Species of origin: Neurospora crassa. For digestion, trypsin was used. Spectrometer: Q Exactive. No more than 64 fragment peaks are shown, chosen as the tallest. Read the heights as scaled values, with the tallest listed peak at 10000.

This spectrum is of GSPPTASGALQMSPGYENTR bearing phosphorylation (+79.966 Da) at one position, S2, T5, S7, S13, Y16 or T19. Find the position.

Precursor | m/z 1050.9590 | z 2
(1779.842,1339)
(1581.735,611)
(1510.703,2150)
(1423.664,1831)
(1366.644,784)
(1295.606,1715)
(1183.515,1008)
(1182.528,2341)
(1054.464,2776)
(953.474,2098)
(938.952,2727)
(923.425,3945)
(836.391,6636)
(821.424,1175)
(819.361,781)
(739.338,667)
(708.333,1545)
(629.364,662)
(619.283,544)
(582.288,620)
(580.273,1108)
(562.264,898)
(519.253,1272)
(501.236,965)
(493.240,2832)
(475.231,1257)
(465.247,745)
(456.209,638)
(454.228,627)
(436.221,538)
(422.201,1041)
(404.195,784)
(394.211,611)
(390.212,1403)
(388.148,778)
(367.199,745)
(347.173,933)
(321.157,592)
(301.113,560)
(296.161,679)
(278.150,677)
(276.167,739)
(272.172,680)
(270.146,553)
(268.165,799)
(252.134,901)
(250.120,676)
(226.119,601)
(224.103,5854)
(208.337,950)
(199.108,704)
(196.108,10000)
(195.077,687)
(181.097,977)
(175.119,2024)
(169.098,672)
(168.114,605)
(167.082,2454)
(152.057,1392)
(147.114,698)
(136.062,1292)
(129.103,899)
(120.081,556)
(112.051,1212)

The site is S2, and the peptide is written GS(+79.97)PPTASGALQMSPGYENTR. Compatible with y18^2 at 938.952 and y17 at 1779.842: S2. Not compatible: T5. A modification at S2 accounts for y18^2 at 938.952, y14 at 1510.703 and y17 at 1779.842, whereas one at S7 does not. Placement on S2 fits y8 at 923.425, y18^2 at 938.952 and y9 at 1054.464; placement on S13 does not.

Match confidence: 99%
Assigned peaks: 175.12 (y1), 181.10 (int. PT-H2O), 199.11 (int. PT), 224.10 (b3-H3PO4), 252.13 (int. PTA-H2O), 270.15 (int. PTA), 276.17 (y2), 278.15 (int. PPT-H2O), 296.16 (int. PPT), 321.16 (b4-H3PO4), 367.20 (int. PPTA), 390.21 (y3), 422.20 (b5-H3PO4), 454.23 (int. PPTAS), 493.24 (b6-H3PO4), 519.25 (y4), 580.27 (b7-H3PO4), 708.33 (b9-H3PO4), 739.34 (y6), 819.36 (y7-NH3), 821.42 (b10-H3PO4), 836.39 (y7), 923.43 (y8), 938.95 (y18^2), 1054.46 (y9), 1182.53 (y10), 1295.61 (y11), 1366.64 (y12), 1423.66 (y13), 1510.70 (y14), 1581.74 (y15), 1779.84 (y17)